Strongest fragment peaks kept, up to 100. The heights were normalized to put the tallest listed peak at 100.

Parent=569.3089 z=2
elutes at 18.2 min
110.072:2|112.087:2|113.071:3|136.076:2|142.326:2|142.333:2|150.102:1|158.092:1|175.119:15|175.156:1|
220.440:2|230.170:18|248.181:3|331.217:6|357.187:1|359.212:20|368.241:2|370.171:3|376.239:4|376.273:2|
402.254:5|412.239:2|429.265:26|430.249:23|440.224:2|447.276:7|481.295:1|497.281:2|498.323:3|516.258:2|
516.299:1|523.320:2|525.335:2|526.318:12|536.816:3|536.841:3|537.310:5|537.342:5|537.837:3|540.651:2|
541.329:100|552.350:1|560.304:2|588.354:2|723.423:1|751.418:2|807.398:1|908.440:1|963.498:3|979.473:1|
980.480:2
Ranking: {"(tmt)-TLGSYPDR": "tentative"}
Precursor neutral mass: 1136.603 Da
Ion assignments:
112.09	immonium R-NH3
136.08	immonium Y
158.09	y1-NH3
175.12	y1
230.17	tag ion
331.22	b1
370.17	y3-NH3
560.30	prec-H2O(2+)
588.35	b4
723.42	a5
751.42	b5
807.40	y7
963.50	b7

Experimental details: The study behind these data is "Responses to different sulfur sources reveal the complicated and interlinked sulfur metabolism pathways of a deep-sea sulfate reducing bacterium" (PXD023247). Source organism: Oceanidesulfovibrio marinus. The digestion used trypsin. These are HCD spectra acquired on Q Exactive Plus.